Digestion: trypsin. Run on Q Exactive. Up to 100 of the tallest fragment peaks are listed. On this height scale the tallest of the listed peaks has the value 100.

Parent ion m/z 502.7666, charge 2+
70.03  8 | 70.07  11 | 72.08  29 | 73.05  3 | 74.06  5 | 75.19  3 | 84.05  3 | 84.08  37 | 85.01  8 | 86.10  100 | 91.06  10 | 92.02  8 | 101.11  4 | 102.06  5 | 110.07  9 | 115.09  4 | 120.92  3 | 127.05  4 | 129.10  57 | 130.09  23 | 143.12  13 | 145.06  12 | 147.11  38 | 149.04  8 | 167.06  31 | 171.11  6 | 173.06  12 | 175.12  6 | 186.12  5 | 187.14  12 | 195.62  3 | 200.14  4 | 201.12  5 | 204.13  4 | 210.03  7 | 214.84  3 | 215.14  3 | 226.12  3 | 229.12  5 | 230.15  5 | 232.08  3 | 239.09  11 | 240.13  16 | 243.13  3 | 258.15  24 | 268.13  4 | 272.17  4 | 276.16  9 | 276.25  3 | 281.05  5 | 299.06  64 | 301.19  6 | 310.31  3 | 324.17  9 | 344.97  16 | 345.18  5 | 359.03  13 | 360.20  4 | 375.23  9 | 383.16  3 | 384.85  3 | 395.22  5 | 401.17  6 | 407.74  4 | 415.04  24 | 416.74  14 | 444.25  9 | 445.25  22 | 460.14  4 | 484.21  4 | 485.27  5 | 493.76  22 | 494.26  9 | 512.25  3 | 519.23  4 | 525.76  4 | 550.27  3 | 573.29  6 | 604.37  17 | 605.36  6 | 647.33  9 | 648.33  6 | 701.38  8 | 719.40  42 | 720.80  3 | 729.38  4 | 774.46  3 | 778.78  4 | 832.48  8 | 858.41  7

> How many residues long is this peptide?
The peptide is 9 residues long.

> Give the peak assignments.
ion	m/z
imm(V)	72.08
imm(T)	74.06
imm(E-H2O)	84.05
imm(K-NH3)	84.08
imm(L/I)	86.10
imm(K)	101.11
imm(E)	102.06
y1-H2O	129.10
y1-NH3	130.09
GL-CO internal	143.12
a2	145.06
y1	147.11
GL internal	171.11
b2	173.06
LD-CO internal	201.12
LD internal	229.12
TK internal	230.15
a3	258.15
b3-H2O	268.13
y2	276.16
DTK internal	345.18
y6++	360.20
y3	375.23
b4-H2O	383.16
b4	401.17
y7-H2O++	407.74
y7++	416.74
DTKV internal	444.25
y8++	445.25
b5-H2O	484.21
p-H2O++	493.76
p-NH3++	494.26
y5	604.37
y6-H2O	701.38
y6	719.40
b7	729.38
y7	832.48
b8	858.41

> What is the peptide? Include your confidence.
N(+0.98)GLDTKVEK [0.99]

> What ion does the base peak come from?
m/z 86.10 is due to imm(L/I), that is, the immonium ion of leucine or isoleucine.

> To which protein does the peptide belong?
40S ribosomal protein S24 (LOC104237075, A0A1U7XRC3, Nicotiana sylvestris), residues 96 to 104; the same sequence is also encoded elsewhere (other genes: 2).